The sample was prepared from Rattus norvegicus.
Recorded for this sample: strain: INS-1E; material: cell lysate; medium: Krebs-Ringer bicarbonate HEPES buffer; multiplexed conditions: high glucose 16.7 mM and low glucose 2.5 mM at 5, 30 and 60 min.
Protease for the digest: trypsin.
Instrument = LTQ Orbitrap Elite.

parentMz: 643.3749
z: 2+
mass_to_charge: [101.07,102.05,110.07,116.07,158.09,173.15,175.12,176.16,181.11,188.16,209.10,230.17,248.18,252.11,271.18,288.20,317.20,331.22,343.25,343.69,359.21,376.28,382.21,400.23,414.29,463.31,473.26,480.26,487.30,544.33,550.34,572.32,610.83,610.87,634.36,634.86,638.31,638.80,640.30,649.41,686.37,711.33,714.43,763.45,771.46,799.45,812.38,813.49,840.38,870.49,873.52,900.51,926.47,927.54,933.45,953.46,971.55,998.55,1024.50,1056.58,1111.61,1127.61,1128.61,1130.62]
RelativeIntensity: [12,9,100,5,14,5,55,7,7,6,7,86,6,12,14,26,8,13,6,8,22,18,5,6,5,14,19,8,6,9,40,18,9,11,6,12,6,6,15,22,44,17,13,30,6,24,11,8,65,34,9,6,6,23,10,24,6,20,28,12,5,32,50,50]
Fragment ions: 175.12 y_1 +R, 288.20 y_2 +I, 487.30 y_4 +AQ, 714.43 y_6 +NL, 813.49 y_7 +V, 927.54 y_8 +N, 359.21 b_1 +(tmt)-E, 473.26 b_2 +N, 572.32 b_3 +V, 686.37 b_4 +N, 799.45 b_5 +L, 870.49 b_6 +A, 998.55 b_7 +Q, 158.09 y_1-NH3, 271.18 y_2-NH3, 331.22 a_1, 544.33 a_3, 771.46 a_5, 634.36 precursor-H2O²⁺, 634.86 precursor-NH3²⁺, 101.07 immonium Q, 102.05 immonium E, 230.17 cleaved tag
First choice: (tmt)-ENVNLAQIR
Match probability: 99%
Monoisotopic mass: 1284.7353 Da
Cleavages seen: 8 of 8
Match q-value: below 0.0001
Measured neutral mass: 1284.735 Da
Stretches of unproven order: none